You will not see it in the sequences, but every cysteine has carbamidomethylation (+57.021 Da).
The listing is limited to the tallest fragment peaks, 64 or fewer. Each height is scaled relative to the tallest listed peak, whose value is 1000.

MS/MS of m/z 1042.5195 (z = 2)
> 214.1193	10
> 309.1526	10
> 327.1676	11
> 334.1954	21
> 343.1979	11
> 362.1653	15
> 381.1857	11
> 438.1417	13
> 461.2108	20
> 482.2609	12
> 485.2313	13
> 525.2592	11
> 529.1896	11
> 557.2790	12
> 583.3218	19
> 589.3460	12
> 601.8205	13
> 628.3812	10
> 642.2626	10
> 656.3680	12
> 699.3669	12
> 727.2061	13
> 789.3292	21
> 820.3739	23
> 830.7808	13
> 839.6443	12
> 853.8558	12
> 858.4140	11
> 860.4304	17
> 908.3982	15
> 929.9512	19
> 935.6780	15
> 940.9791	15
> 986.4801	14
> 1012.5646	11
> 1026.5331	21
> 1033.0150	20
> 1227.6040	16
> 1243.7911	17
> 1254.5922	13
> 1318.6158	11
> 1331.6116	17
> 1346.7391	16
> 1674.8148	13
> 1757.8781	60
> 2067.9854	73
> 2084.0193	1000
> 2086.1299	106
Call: GPATPTLSMELFVTEAYEK (prob. 60%)
Precursor neutral mass: 2083.024 Da
Peak labels: 309.1526 [b4-18] | 327.1676 [b4] | 525.2592 [b6] | 929.9512 [y16^2] | 986.4801 [y8] | 1227.6040 [b12-18] | 1757.8781 [y15] | 2084.0193 [parent]

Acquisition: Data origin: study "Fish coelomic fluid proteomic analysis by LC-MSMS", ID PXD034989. Digestion enzyme: trypsin. The peptides were measured on timsTOF Pro.